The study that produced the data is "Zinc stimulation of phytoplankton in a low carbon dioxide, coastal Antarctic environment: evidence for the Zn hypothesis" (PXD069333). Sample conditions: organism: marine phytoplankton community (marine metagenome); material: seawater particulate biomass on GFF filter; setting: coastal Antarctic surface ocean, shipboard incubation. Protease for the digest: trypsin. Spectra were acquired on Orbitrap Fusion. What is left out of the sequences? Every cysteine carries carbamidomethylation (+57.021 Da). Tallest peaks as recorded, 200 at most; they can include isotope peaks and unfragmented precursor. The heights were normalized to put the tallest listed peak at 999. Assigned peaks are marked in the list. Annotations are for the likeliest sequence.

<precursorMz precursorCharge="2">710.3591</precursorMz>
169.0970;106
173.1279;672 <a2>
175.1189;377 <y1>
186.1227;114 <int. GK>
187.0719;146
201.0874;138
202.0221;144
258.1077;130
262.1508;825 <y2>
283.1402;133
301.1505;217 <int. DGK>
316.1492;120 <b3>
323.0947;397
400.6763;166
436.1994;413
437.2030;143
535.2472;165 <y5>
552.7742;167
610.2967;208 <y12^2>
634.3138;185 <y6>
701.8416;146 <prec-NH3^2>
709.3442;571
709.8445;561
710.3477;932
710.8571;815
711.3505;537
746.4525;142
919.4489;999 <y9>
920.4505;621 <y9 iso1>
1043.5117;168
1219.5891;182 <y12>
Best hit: SIDGKGDIVASDSR (99%)
Modifications: none
Monoisotopic mass: 1418.7001 Da